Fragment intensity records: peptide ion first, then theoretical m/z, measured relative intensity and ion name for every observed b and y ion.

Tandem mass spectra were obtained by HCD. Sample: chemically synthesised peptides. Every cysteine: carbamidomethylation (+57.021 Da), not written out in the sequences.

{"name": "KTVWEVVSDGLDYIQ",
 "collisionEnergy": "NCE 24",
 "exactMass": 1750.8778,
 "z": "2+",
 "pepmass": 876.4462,
 "mz": [147.076, 230.150, 260.160, 329.218, 423.224, 515.298, 538.251, 644.340, 665.338, 743.409, 746.870, 803.412, 823.383, 842.477, 910.415, 929.509, 1009.484, 1044.536, 1101.557, 1108.552, 1214.642, 1237.595, 1329.668, 1423.674, 1492.732, 1605.816],
 "intensity": [100, 3, 70, 9, 11, 10, 5, 17, 41, 39, 54, 26, 11, 64, 44, 22, 19, 7, 8, 7, 13, 4, 44, 4, 80, 71],
 "ann": ["y1", "b2", "y2", "b3", "y3", "b4", "y4", "b5", "b12(2+)", "b6", "b13(2+)", "b14(2+)", "y7", "b7", "y8", "b8", "y9", "b9", "b10", "y10", "b11", "y11", "b12", "y12", "b13", "b14"]}

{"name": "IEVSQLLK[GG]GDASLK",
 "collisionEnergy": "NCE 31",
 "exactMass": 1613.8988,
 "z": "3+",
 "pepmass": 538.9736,
 "mz": [147.113, 243.134, 260.197, 342.202, 347.229, 416.730, 418.266, 473.272, 529.814, 533.293, 557.293, 590.314, 593.843, 599.327, 637.359, 670.377, 686.893, 751.415, 783.461, 832.452, 945.536, 1058.620, 1186.679, 1273.711],
 "intensity": [18, 92, 9, 9, 11, 23, 21, 22, 13, 9, 19, 100, 9, 2, 41, 15, 42, 23, 9, 62, 39, 21, 3, 5],
 "ann": ["y1", "b2", "y2", "b3", "y3", "y7(2+)", "y4", "y8(2+)", "y9(2+)", "y5", "b5", "y6", "y10(2+)", "b10(2+)", "y11(2+)", "b6", "y12(2+)", "y13(2+)", "b7", "y7", "y8", "y9", "y10", "y11"]}

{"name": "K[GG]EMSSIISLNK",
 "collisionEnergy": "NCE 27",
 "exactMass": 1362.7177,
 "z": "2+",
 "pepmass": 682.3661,
 "mz": [147.113, 261.156, 372.188, 374.240, 452.234, 461.272, 495.750, 503.228, 574.356, 590.260, 677.292, 687.440, 774.472, 790.376, 861.504, 903.460, 990.492, 992.544, 1103.577, 1121.587, 1217.620],
 "intensity": [12, 30, 35, 12, 1, 52, 2, 25, 22, 8, 6, 12, 16, 17, 41, 29, 10, 100, 14, 26, 6],
 "ann": ["y1", "y2", "b2", "y3", "b7(2+)", "y4", "b8(2+)", "b3", "y5", "b4", "b5", "y6", "y7", "b6", "y8", "b7", "b8", "y9", "b9", "y10", "b10"]}